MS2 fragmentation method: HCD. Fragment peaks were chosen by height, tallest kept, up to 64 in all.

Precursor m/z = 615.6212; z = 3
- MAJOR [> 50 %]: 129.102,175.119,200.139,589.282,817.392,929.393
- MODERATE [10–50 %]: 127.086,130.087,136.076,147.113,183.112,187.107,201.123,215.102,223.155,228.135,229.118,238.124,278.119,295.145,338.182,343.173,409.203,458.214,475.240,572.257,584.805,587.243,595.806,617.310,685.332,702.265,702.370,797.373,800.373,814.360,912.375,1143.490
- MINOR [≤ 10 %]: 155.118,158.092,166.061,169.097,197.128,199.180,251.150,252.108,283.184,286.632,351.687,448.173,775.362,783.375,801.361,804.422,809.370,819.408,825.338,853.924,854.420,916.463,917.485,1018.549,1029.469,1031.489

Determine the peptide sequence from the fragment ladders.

Given a precursor m/z of 615.6212 and a charge of 3+, the neutral mass equals 1843.842 Da.

The y-ion series, read from the C-terminus, with a start of 19.018 (water plus a proton):
y1 175.119: +156.101 = R
y2 338.182: +163.063 = Y
y3 475.240: +137.058 = H
y4 589.282: +114.042 = N
y5 702.370: +113.088 = L/I
y6 817.392: +115.022 = D
y7 916.463: +99.071 = V
y8 1031.489: +115.026 = D
Taking the last y ion from MH+ leaves 813.36 = an unassigned stretch

Series: b; read from: N-terminus; start: a proton (1.007):
b2 228.135: +227.128 = a gap that fits A + R, or L/I + N, or Q + V (order open)
b ion 685.332: +457.197 = an unassigned stretch
b ion 814.360: +129.028 = E
b ion 929.393: +115.033 = D
b ion 1143.490: +214.097 = a gap that fits D + V (order open)

So far the sequence reads <227.128><457.197>EDVDLNHYR, with masses in place of the unread parts. L stands for leucine or isoleucine, which have the same mass.

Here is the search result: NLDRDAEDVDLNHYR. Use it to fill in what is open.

NL weighs 227.127, for the gap of 227.128.
DRDA weighs 457.192, for the gap of 457.197.
Its calculated mass is 1843.845 Da, and the precursor gives 1843.842.

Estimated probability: 99%
Interpreted peaks: 136.08 is Imm-Y, 158.09 is y1-NH3, 175.12 is y1, 187.11 is internal DV-CO, 200.14 is a2, 201.12 is internal LD-CO, 215.10 is internal DV, 228.14 is b2, 229.12 is internal LD, 238.12 is y3++, 252.11 is internal NH, 286.63 is y4-NH3++, 295.15 is y4++, 338.18 is y2, 343.17 is internal RDA, 351.69 is y5++, 409.20 is y6++, 458.21 is y3-NH3, 475.24 is y3, 589.28 is y4, 685.33 is b6, 702.37 is y5, 800.37 is y6-NH3, 809.37 is y13++, 814.36 is b7, 817.39 is y6, 912.38 is b8-NH3, 916.46 is y7, 929.39 is b8, 1031.49 is y8, 1143.49 is b10